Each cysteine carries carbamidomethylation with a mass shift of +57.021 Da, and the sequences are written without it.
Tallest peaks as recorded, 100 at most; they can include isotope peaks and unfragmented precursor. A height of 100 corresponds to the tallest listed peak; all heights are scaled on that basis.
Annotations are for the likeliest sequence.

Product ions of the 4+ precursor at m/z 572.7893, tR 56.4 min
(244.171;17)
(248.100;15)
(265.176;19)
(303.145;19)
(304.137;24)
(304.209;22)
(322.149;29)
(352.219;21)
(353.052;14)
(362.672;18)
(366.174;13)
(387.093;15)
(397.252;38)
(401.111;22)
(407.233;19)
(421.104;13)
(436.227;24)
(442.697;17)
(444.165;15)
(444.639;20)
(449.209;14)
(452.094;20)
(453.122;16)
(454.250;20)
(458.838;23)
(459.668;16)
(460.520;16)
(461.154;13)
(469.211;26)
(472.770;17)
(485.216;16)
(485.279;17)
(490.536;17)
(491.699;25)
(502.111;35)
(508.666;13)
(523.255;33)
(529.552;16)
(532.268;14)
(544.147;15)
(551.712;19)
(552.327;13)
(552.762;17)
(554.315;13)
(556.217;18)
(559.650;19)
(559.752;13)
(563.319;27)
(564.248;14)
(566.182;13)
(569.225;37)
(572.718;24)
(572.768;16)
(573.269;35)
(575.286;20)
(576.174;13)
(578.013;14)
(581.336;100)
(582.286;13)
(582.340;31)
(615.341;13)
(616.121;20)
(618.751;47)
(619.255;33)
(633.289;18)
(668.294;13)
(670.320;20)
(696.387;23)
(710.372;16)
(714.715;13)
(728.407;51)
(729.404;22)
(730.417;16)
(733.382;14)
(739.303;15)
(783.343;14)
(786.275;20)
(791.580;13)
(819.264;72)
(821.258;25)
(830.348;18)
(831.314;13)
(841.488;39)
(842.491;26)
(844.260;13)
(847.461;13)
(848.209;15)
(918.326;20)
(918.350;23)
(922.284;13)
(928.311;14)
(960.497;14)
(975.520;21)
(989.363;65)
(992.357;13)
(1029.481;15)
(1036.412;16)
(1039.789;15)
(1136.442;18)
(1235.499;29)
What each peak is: 397.252 -> y3+ +HLK; 581.336 -> y5+ +PS; 728.407 -> y6+ +F; 841.488 -> y7+ +I; 532.268 -> b5+; 1235.499 -> b10+; 563.319 -> y5-H2O+; 582.340 -> y5+ 13C; 729.404 -> y6+ 13C; 842.491 -> y7+ 13C
Peptide call: VFAVDQHCYDVLIFPSHLK
Assignment confidence: 0.90
PTMs: only the fixed ones
Elemental formula: C107H158N26O28S
Theoretical neutral mass: 2287.1460 Da
Precursor error: -7.8 ppm
Cleavages seen: 6 of 18
Order not fixed by the main ion series: V1-D5, Q6-D10, V11-L12, P15-S16, H17-K19

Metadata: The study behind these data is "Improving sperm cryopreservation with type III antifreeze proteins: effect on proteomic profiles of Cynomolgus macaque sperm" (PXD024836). Recorded for this sample: organism: Macaca fascicularis; material: sperm. Proteolysis: trypsin. Spectra were acquired on timsTOF Pro.